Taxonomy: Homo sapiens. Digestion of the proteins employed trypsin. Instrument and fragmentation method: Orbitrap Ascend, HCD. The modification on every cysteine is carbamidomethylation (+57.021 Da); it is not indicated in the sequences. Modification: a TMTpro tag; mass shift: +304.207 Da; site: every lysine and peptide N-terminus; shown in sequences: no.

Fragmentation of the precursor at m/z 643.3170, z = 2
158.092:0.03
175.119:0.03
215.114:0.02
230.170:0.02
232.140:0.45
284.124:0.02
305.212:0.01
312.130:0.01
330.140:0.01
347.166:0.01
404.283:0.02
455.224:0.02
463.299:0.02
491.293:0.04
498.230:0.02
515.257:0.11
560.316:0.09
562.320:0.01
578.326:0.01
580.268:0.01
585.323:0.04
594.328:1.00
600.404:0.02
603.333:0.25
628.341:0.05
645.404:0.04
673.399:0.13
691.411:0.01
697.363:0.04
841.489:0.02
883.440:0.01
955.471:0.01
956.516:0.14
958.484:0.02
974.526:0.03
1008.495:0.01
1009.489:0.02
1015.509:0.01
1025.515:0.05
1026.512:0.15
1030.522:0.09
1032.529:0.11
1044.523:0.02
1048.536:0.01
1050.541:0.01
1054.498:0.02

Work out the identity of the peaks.
* 175.119 = y_1
* 232.140 = y_2
* 347.166 = y_3
* 515.257 = y_5
* 628.341 = y_6
* 491.293 = b_1
* 1054.498 = b_6
* 158.092 = y_1-17
* 215.114 = y_2-17
* 330.140 = y_3-17
* 498.230 = y_5-17
* 697.363 = y_7-98
* 560.316 = b_2-98
* 673.399 = b_3-98
* 841.489 = b_5-98
* 956.516 = b_6-98
* 463.299 = a_1
* 594.328 = precursor-98^2
* 284.124 = int PAD
* 305.212 = cleaved tag

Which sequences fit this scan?
- WS[+79.9663]IPADGR (prob. 0.99)

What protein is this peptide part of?
GTP-binding protein GEM (GEM, P55040), residues 22 to 29.

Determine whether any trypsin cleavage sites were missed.
No.

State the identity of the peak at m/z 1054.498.
The ion b_6 accounts for m/z 1054.498: the first 6 residues (WSIPAD), charge 1+.